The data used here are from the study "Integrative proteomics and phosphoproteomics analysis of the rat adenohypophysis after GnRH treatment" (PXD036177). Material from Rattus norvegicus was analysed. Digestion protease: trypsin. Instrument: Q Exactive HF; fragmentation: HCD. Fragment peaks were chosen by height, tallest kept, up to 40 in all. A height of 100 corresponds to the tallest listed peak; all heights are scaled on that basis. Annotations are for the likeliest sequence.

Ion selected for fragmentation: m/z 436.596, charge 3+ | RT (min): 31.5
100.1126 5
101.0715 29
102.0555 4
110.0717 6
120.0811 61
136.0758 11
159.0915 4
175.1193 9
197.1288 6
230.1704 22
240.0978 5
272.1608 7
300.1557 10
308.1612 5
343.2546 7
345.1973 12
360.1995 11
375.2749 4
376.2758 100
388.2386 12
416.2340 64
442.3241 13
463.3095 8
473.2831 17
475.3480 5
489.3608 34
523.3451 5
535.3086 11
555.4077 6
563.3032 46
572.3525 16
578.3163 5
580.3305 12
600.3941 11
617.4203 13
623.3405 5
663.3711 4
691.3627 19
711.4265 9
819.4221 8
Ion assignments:
ion	m/z
y1	376.2758
y2	489.3608
y3	617.4203
b1	345.1973
b2	416.2340
b3	563.3032
b4	691.3627
b5	819.4221
y3-NH3	600.3941
a2	388.2386
a3	535.3086
a4	663.3711
immonium Q	101.0715
immonium F	120.0811
intact tag	230.1704
Call: [+229.1629]-DAFQQIK[+229.1629] (prob. 99%)
Mods: a TMT 6/10/11-plex tag on the N-terminus and a TMT 6/10/11-plex tag on K7
Matched intensity: 70%
Species: Rattus norvegicus